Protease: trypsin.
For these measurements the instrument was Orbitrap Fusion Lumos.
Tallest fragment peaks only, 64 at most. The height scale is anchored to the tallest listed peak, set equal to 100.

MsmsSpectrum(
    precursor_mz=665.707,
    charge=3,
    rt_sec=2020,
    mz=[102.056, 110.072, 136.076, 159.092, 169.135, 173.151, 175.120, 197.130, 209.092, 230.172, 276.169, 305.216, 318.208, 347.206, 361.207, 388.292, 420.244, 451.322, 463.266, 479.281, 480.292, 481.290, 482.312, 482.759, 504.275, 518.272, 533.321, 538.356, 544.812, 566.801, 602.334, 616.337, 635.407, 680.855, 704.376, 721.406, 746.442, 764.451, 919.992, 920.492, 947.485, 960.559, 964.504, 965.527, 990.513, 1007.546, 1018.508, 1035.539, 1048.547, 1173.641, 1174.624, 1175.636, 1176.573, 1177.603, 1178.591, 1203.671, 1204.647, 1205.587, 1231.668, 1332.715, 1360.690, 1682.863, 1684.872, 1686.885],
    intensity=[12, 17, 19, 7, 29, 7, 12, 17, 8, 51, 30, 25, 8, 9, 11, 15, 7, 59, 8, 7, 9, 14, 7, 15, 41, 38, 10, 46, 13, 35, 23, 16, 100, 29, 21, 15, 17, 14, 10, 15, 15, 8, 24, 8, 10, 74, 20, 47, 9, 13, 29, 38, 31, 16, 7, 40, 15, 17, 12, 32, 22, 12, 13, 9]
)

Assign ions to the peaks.
102.056 -> imm(E) | 159.092 -> imm(W) | 169.135 -> int(PV-CO) | 197.130 -> int(PV) | 305.216 -> whole tag | 318.208 -> y3²⁺ | 361.207 -> b3²⁺ | 451.322 -> y1 | 482.759 -> b5²⁺ | 518.272 -> b6²⁺ | 538.356 -> y2 | 544.812 -> y8²⁺ | 566.801 -> b7²⁺ | 616.337 -> b8²⁺ | 635.407 -> y3 | 680.855 -> b9²⁺ | 704.376 -> b3-NH3 | 721.406 -> b3 | 746.442 -> y4-H2O | 764.451 -> y4 | 947.485 -> b5-NH3 | 960.559 -> y6 | 964.504 -> b5 | 1007.546 -> a6 | 1018.508 -> b6-NH3 | 1035.539 -> b6 | 1203.671 -> a8 | 1231.668 -> b8 | 1332.715 -> a9 | 1360.690 -> b9

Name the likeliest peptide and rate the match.
(+304.21)-RMEWGAPVEPSK(+304.21) - confident, 99%

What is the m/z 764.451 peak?
m/z 764.451 = y4; the last 4 residues (EPSK), charge 1+.